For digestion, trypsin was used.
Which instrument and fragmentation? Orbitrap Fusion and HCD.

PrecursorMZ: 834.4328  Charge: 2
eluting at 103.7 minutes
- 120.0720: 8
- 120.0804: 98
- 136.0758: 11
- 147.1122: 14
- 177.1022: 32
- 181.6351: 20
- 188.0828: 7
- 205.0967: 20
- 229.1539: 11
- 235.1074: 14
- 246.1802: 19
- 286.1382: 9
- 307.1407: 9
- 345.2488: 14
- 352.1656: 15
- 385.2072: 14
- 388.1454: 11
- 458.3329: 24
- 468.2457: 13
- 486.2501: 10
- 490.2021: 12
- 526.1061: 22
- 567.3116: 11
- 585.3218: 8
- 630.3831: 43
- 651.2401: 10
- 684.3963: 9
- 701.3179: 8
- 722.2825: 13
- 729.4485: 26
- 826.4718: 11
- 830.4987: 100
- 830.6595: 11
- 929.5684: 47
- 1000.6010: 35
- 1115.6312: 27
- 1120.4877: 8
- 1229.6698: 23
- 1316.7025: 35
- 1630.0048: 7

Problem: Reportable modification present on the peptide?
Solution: The answer is no.

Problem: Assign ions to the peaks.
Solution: y1 147.1122; y2 246.1802; y3 345.2488; y4 458.3329; y6 630.3831; y7 729.4485; y8 830.4987; y9 929.5684; y10 1000.6010; y11 1115.6312; y12 1229.6698; y13 1316.7025; b2 205.0967; b3 352.1656; y2-NH3 229.1539; b6-NH3 651.2401; b7-NH3 722.2825; a2 177.1022; int(FS) 235.1074; int(DAV) 286.1382; int(VGDL) 385.2072; int(SNDA) 388.1454; immonium F 120.0804

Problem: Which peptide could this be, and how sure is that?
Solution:
* GFFSNDAVTVGDLVVK (secure)